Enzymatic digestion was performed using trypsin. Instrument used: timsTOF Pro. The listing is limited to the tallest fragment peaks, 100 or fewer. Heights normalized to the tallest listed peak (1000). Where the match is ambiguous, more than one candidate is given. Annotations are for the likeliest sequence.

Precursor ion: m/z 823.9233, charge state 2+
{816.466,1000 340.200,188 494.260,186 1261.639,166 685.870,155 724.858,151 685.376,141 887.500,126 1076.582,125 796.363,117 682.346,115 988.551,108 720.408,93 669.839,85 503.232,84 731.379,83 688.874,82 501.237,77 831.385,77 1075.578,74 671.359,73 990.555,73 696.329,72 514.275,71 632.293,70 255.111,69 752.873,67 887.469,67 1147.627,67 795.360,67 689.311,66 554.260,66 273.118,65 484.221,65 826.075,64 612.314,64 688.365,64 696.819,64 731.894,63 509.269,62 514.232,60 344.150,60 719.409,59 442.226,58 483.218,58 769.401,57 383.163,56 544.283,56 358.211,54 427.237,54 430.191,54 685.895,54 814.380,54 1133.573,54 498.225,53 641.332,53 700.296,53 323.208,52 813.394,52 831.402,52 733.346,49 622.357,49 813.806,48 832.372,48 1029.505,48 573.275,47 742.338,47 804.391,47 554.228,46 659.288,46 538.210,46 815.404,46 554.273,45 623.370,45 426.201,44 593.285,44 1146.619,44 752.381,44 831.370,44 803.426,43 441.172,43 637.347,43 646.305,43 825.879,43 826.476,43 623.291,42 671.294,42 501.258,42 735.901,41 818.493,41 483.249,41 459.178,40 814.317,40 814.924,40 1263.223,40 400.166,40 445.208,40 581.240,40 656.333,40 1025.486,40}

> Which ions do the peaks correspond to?
255.111 = b4-H2O+; 273.118 = b4+; 323.208 = internal PPK; 483.218 = b6-H2O+; 494.260 = y4+; 501.237 = b6+; 554.260 = b7-H2O+; 622.357 = y5+; 659.288 = b8+; 719.409 = y6+; 731.379 = y14++; 742.338 = b9-H2O+; 814.924 = precursor-H2O++; 815.404 = precursor-NH3++; 816.466 = y7+; 831.385 = b10+; 887.500 = y8+; 988.551 = y9+; 1025.486 = b12+; 1075.578 = y10+; 1146.619 = y11+; 1261.639 = y12+

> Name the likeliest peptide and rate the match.
GGASIDASTAPPKPSYK, probability 99%